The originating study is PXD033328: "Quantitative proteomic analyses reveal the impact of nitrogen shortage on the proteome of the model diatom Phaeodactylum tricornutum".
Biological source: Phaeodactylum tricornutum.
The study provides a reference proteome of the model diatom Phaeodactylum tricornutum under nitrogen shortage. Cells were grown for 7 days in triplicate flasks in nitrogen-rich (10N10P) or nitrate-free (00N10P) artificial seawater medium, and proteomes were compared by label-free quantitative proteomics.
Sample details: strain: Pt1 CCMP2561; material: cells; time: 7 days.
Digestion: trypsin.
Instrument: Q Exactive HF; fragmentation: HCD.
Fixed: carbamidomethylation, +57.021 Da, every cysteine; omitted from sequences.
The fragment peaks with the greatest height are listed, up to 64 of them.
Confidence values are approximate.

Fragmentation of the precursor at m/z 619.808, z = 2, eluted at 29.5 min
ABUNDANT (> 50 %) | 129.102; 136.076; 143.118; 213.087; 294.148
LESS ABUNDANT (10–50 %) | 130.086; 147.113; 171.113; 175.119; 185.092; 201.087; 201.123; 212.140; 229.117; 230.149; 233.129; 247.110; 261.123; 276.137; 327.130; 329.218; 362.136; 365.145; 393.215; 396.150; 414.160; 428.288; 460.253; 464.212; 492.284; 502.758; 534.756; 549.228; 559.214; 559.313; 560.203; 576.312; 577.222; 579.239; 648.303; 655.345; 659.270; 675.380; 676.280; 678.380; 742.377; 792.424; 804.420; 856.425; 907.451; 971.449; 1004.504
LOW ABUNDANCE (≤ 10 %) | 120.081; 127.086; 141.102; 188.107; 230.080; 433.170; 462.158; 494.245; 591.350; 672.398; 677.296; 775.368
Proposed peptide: GLPDNSYVVM(ox)K
Conf.: secure
Modifications: oxidation on M10; Formula: C54H87N13O18S; Calculated mass: 1237.6013 Da; Explained intensity: 59%; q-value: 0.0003; From protein: protochlorophyllide reductase (PTTT1_LOCUS38558, A0A8J9X9Z9); Protein positions: 6-16; Protein's organism: Phaeodactylum tricornutum; Stretches of unproven order: G1-L2
Ion assignments: [(129.102, "y1-18"), (130.086, "y1-17"), (136.076, "Y immonium"), (143.118, "a2"), (147.113, "y1"), (171.113, "b2"), (230.149, "y2-64"), (276.137, "y2-18"), (294.148, "y2"), (327.130, "int PDN"), (329.218, "y3-64"), (365.145, "int NSY"), (393.215, "y3"), (414.160, "int PDNS"), (428.288, "y4-64"), (464.212, "int NSYV"), (492.284, "y4"), (502.758, "y9-64^2"), (534.756, "y9^2"), (577.222, "int PDNSY"), (591.350, "y5-64"), (655.345, "y5"), (678.380, "y6-64"), (742.377, "y6"), (792.424, "y7-64"), (856.425, "y7"), (907.451, "y8-64"), (971.449, "y8"), (1004.504, "y9-64")]